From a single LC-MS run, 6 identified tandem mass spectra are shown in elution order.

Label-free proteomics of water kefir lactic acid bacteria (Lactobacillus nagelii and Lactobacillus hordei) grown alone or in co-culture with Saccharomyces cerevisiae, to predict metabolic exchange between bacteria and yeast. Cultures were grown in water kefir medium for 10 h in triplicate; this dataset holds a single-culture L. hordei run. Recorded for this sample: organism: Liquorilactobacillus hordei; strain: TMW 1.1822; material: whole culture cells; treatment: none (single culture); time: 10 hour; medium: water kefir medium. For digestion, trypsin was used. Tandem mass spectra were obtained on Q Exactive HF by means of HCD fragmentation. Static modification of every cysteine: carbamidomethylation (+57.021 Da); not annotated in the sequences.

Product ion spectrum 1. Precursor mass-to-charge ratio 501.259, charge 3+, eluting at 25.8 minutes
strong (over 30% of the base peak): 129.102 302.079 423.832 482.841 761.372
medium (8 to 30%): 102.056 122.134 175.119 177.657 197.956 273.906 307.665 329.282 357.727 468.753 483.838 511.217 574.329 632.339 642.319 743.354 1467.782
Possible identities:
  KQAQDAVEEEAKR | 0.90
Share of listed intensity explained: 27%
Observed mass: 1500.755 Da
Residues whose order the peaks leave open: K1-A6, E9-K12
Fragment assignments:
175.119	y(1)
632.339	y(5)
761.372	y(6)
642.319	b(6)
307.665	y(5)-18^2
743.354	y(6)-18
102.056	imm(E)

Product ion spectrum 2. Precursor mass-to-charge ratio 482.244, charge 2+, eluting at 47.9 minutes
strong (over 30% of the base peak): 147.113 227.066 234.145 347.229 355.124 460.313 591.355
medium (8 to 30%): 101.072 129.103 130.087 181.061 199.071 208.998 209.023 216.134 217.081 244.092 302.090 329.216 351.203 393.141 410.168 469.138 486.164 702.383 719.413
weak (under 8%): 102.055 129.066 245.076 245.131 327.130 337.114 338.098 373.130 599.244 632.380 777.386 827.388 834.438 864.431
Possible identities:
  EDQMLLSK | 0.99
Share of listed intensity explained: 80%
Observed mass: 962.473 Da
Residues whose order the peaks leave open: none
Fragment assignments:
147.113	y(1)
234.145	y(2)
347.229	y(3)
460.313	y(4)
591.355	y(5)
719.413	y(6)
834.438	y(7)
245.076	b(2)
129.103	y(1)-18
130.087	y(1)-17
216.134	y(2)-18
329.216	y(3)-18
702.383	y(6)-17
351.203	y(6)-18^2
227.066	b(2)-18
355.124	b(3)-18
486.164	b(4)-18
599.244	b(5)-18
102.055	a(1)
217.081	a(2)
244.092	internal DQ
245.131	internal ML
101.072	imm(Q)

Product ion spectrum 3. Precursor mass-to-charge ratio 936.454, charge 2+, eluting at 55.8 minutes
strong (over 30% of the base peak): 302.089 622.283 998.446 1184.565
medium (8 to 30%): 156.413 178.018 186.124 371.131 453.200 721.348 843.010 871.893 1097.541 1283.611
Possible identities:
  ITEGSTVSVNYVSGSSER | 0.90
Share of listed intensity explained: 53%
Observed mass: 1870.893 Da
Residues whose order the peaks leave open: I1-T6, N10-Y11, S13-R18
Fragment assignments:
622.283	y(6)
721.348	y(7)
998.446	y(9)
1097.541	y(10)
1184.565	y(11)
1283.611	y(12)

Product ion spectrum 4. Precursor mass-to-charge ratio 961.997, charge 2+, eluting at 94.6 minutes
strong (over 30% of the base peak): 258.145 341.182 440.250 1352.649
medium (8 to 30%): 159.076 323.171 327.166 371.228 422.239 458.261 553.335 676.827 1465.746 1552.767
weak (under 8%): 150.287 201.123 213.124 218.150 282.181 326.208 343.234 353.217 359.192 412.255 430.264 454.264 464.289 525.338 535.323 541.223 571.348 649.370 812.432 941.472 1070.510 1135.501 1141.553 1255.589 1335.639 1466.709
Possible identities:
  SAVLSLPNAEEYGQFVAK | 0.99
Share of listed intensity explained: 75%
Observed mass: 1921.979 Da
Residues whose order the peaks leave open: S1-A2, G13-Q14, F15-V16, A17-K18
Fragment assignments:
218.150	y(2)
464.289	y(4)
649.370	y(6)
812.432	y(7)
941.472	y(8)
1070.510	y(9)
1141.553	y(10)
1255.589	y(11)
1352.649	y(12)
676.827	y(12)^2
1465.746	y(13)
1552.767	y(14)
159.076	b(2)
258.145	b(3)
371.228	b(4)
458.261	b(5)
571.348	b(6)
201.123	y(2)-17
353.217	b(4)-18
440.250	b(5)-18
553.335	b(6)-18
343.234	a(4)
430.264	a(5)
541.223	internal PNAEE

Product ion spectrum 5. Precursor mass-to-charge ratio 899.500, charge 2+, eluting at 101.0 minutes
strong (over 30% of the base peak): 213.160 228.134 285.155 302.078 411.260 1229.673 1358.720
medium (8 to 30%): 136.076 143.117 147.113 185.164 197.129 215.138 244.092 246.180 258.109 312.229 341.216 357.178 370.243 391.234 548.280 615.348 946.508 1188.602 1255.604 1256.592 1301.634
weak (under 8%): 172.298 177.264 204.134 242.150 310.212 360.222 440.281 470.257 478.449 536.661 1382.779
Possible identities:
  VLVQEPSVEDTISILR | 0.90
Share of listed intensity explained: 39%
Observed mass: 1796.985 Da
Residues whose order the peaks leave open: V1-L2, P6-V8, E9-R16
Fragment assignments:
946.508	y(8)
1229.673	y(11)
615.348	y(11)^2
1358.720	y(12)
213.160	b(2)
312.229	b(3)
440.281	b(4)
185.164	a(2)
357.178	internal VQE

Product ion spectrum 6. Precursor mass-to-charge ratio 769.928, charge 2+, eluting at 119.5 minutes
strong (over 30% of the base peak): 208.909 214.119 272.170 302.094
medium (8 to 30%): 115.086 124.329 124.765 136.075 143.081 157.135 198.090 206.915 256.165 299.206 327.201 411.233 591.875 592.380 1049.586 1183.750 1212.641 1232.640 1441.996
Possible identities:
  AAAIYAEAIYELIK | 0.90
Share of listed intensity explained: 43%
Observed mass: 1537.841 Da
Residues whose order the peaks leave open: A6-K14
Fragment assignments:
1049.586	y(9)
1212.641	y(10)
143.081	b(2)
214.119	b(3)
327.201	b(4)
115.086	a(2)
299.206	a(4)
256.165	internal AAI
136.075	imm(Y)